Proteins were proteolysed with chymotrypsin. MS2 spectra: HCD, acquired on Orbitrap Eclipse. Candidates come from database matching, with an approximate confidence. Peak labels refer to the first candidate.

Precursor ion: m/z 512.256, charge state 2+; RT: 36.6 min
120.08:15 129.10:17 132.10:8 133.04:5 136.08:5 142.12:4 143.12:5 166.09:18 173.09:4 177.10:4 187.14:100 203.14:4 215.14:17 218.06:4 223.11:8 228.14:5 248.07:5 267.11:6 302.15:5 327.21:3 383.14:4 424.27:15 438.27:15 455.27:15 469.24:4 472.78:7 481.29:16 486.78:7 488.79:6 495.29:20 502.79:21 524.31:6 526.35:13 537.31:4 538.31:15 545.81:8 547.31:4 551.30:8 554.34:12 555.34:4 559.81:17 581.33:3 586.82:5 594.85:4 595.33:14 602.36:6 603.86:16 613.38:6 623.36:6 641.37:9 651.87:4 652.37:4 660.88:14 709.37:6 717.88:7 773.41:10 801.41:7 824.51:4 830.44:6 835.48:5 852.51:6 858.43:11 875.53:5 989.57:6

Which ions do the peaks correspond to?
y1 (166.09) | y2 (223.11) | y3 (383.14) | b3 (327.21) | b4 (455.27) | b4++ (228.14) | b5 (554.34) | b6 (641.37) | b7 (801.41) | b8 (858.43) | b5-NH3 (537.31) | b6-H2O (623.36) | a5 (526.35) | a6 (613.38) | a7 (773.41) | a8 (830.44) | imm. F (120.08) | imm. C(cam) (133.04)

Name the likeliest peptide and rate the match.
RAVQVSC[Carbamidomethyl]GF
Confidence: firm

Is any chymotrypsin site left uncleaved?
None present.

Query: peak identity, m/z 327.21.
mz=327.21; ion=b3; description=the first 3 residues (RAV), charge 1+

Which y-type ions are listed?
y1, y2 and y3.